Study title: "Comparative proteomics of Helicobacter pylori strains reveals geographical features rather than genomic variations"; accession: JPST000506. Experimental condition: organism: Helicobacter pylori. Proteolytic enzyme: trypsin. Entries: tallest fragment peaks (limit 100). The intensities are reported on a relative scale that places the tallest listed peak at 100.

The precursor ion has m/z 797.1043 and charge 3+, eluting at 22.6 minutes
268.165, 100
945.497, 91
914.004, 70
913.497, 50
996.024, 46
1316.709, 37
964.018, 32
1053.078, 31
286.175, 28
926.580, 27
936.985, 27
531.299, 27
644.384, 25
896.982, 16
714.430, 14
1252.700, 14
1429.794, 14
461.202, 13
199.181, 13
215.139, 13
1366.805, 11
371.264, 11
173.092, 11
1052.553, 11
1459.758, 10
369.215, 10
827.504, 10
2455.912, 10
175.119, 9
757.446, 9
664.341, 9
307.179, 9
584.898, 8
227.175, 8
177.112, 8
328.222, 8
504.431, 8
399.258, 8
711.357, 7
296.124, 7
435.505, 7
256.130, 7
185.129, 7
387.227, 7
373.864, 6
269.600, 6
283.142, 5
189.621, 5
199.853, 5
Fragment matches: [(175.119, "y1"), (531.299, "y4"), (644.384, "y5"), (1316.709, "y11"), (1429.794, "y12"), (945.497, "y16 2+"), (996.024, "y17 2+"), (173.092, "b2"), (286.175, "b3"), (399.258, "b4"), (913.497, "y16-CH4SO 2+"), (936.985, "y16-NH3 2+"), (964.018, "y17-CH4SO 2+"), (268.165, "b3-H2O"), (371.264, "a4"), (199.181, "int II-CO"), (215.139, "int TI"), (227.175, "int II"), (328.222, "int TII"), (461.202, "int PSEF"), (914.004, "y16-CH4SO 2+ M+1")]
Rank 1: ATIITPSEFLGNLM[+15.9949]QLLNNKR
Estimated probability: 99%
Calculated monoisotopic mass: 2388.2835 Da
Precursor mass error: +3.2 ppm
Bond coverage: 9 of 20
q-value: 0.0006
Source protein: Elongation factor 4 (lepA, O25122)
Position in protein: 412-432
Precursor neutral mass: 2388.291 Da